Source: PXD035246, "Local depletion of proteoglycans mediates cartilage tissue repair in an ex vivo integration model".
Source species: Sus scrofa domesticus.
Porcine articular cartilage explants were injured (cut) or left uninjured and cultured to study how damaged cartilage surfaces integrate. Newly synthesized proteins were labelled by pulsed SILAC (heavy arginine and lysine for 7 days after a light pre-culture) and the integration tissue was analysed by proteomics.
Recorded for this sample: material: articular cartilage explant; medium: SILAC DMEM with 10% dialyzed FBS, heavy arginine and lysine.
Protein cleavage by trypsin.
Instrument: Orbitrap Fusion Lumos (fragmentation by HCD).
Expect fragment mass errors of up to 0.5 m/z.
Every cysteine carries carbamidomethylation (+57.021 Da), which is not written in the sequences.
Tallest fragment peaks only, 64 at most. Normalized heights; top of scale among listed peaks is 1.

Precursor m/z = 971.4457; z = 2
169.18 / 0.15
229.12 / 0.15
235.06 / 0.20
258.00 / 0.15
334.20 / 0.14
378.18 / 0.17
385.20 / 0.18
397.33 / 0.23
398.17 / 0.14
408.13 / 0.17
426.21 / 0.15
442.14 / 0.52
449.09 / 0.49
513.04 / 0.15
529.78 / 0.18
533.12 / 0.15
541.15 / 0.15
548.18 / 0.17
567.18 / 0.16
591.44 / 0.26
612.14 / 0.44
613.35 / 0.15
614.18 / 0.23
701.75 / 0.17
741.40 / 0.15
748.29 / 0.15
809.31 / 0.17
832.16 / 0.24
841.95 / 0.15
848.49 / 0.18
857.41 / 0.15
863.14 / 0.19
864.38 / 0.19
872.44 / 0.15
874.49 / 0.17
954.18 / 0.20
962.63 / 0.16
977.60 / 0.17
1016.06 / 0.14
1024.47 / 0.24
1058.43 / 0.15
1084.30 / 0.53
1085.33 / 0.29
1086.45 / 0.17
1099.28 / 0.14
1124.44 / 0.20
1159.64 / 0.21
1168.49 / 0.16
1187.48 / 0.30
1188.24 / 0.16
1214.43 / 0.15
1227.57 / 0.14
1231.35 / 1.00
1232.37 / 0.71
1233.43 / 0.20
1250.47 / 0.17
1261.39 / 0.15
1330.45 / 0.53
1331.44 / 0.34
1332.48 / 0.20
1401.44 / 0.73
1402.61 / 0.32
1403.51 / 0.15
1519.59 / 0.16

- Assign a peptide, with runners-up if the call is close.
    YDYVAVFNGGEINDAER(+10) (very high)

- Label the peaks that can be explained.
  385.20 y3 +AER(+10) | 614.18 y5 +ND | 1084.30 y10 | 1231.35 y11 +F | 1330.45 y12 +V | 1401.44 y13 +A | 832.16 y15^2+ +YV | 442.14 b3 +YDY | 541.15 b4 +V | 612.14 b5 +A | 1214.43 y11-NH3 | 954.18 b8-H2O | 513.04 a4 | 962.63 p-H2O^2+ | 1085.33 y10 13C | 1232.37 y11 13C | 1331.44 y12 13C | 1402.61 y13 13C

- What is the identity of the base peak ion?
  The signal at m/z 1231.35 corresponds to y11, namely the last 11 residues (FNGGEINDAER), charge 1+.